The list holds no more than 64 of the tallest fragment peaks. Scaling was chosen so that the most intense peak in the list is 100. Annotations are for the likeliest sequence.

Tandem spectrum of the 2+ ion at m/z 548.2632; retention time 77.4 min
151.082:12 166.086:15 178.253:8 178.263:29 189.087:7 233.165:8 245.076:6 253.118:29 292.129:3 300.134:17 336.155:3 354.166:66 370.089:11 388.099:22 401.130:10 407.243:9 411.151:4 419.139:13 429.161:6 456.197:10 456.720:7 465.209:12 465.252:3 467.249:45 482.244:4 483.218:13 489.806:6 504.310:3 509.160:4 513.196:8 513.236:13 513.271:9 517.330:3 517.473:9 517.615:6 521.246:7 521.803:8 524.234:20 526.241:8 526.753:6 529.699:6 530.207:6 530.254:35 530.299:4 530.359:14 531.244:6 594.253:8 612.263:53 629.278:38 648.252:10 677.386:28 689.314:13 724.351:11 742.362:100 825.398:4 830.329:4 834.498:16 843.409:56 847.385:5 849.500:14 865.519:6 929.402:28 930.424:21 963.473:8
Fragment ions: y1 (166.086) | y2 (253.118) | y3 (354.166) | y4 (467.249) | y6 (677.386) | b2 (245.076) | b4 (419.139) | b6 (629.278) | b7 (742.362) | b8 (843.409) | y3-H2O (336.155) | b4-H2O (401.130) | b7-H2O (724.351) | b8-H2O (825.398) | TS internal (189.087)
Possible peptides:
  DESSPILTSF 99%
Mods: none; Theoretical neutral mass: 1094.5132 Da; Explained intensity: 44%; Bond coverage: 6 of 9; Organism: Homo sapiens; Measured neutral mass: 1094.512 Da; Residues the ladder does not order: D1-E2, P5-I6

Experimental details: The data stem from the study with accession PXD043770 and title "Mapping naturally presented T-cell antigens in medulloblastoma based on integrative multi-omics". Sampled organism(s): Homo sapiens. Recorded for this sample: material: brain tumor tissue; clinical group: medulloblastoma; extract: HLA class I immunoprecipitation (W6/32). The peptides under study were measured in the absence of a protease digestion step. Which instrument and fragmentation? Orbitrap Fusion Lumos and CID.